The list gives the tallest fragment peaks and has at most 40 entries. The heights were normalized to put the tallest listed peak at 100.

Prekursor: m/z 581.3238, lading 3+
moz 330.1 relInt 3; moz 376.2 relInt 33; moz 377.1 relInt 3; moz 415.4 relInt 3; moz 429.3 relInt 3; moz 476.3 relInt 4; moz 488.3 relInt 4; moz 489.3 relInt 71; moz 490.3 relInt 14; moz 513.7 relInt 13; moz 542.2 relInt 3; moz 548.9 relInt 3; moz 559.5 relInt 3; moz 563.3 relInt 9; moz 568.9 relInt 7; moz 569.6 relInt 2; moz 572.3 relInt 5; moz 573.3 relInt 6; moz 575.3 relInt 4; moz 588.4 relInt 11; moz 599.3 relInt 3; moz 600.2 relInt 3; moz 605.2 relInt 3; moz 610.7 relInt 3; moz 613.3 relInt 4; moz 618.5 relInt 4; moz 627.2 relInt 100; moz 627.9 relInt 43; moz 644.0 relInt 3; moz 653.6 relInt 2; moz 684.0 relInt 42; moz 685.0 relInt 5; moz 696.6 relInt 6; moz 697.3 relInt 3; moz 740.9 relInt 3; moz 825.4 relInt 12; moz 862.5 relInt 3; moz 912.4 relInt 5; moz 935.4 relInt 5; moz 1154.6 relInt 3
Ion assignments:
376.2,y1
377.1,y1 13C
476.3,b7-H2O++
489.3,y2
490.3,y2 13C
513.7,b8++
568.9,b9-H2O++
573.3,y9++
588.4,y3
627.2,b10++
684.0,b11++
825.4,b5
912.4,b6
1154.6,b9
Candidate: (tmt)-YM(ox)GDLSGGQVLK(tmt) (99%)
PTMs: a TMT 6/10/11-plex tag on the N-terminus, oxidation on M2 and a TMT 6/10/11-plex tag on K12
Molecular formula: C71[13C]8H130N16[15N]2O23S
Calculated mass: 1740.9486 Da
Mass error: +0.6 ppm
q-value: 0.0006
From protein: Heme oxygenase 2 (HMOX2, P30519)
Location: 157-168
Organism: Homo sapiens

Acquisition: Sample origin: Homo sapiens. Chemoproteomic target identification for a tau-aggregate clearing compound: SH-SY5Y cells were treated with photoaffinity/alkyne probe compounds with or without excess competitor compound, and probe-labelled proteins were enriched and quantified by TMT multiplexing. The study aims to find the protein targets (e.g. ER thioredoxin-domain proteins) that mediate tau aggregate clearance. The proteins had been digested by trypsin. Acquisition: CID on Orbitrap Fusion Lumos. Expect fragment mass errors of up to 0.5 m/z.